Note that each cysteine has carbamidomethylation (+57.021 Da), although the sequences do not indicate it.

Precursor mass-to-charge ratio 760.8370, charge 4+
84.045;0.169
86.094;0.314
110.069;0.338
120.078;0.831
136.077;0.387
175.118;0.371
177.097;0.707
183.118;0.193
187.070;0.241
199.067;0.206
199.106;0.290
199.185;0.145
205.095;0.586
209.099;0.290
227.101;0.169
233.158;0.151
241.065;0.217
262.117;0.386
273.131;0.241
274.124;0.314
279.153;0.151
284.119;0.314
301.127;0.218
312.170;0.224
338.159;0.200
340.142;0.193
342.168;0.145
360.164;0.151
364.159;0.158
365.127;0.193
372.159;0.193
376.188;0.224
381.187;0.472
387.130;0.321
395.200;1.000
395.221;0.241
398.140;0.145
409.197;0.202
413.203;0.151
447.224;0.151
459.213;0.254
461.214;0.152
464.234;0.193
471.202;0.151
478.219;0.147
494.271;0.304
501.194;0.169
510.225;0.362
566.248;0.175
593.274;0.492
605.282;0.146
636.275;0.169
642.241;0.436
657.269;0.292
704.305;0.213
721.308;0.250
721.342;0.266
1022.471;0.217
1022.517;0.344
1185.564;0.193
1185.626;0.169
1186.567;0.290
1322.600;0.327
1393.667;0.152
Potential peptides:
- GFGFICPEGGGEDIFAHYSTIQM(ox)DGYR [toss-up, 60%]
Peak annotations: y_1+ (175.118), y_3+ (395.200), y_4+ (510.225), b_2+ (205.095), b_3+ (262.117), y_11-CH4SO+ (1322.600), internal PEG (284.119), internal CPE (387.130), imm L/I (86.094), imm H (110.069), imm F (120.078), imm Y (136.077)

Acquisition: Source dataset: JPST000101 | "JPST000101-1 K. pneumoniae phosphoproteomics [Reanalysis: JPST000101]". The sample comes from Klebsiella pneumoniae. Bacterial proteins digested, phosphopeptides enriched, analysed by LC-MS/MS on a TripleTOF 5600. The sample: extract: phosphopeptide enrichment. Proteins were subjected to digestion with trypsin. Which instrument? TripleTOF 5600.